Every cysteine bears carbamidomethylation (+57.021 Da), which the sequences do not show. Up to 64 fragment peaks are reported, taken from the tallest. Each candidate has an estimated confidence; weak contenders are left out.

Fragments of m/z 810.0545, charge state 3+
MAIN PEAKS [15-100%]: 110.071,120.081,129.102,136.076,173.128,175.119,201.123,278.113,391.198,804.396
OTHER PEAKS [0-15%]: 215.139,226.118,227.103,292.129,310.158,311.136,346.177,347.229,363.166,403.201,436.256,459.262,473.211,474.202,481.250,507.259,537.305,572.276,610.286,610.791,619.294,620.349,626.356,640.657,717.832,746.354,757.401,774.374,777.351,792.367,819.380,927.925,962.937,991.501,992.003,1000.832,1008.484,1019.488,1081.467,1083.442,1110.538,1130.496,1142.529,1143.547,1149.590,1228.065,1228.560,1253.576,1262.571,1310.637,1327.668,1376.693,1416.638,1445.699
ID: YNLIAVSNHYGGMGGGHYTAFAK, strong
Calculated mass: 2427.1430 Da | Matched intensity: 53% | Bonds covered: 9 of 22 | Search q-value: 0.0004 | From protein: Ubiquitin carboxyl-terminal hydrolase 15 (USP15, Q9Y4E8) | Location: 875-897 | Precursor neutral mass: 2427.142 Da
Ions assigned: 436.256 (y4), 537.305 (y5), 1008.484 (y10), 1253.576 (y13), 1416.638 (y14), 777.351 (y15^2), 962.937 (y19^2), 1019.488 (y20^2), 278.113 (b2), 391.198 (b3), 129.102 (y1-H2O), 201.123 (y2-NH3), 110.071 (imm H), 120.081 (imm F), 136.076 (imm Y)

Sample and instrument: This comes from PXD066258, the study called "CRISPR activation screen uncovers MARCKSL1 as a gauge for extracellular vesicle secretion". Organism of origin: Homo sapiens. Proteins were digested with trypsin. Tandem mass spectra were obtained by HCD.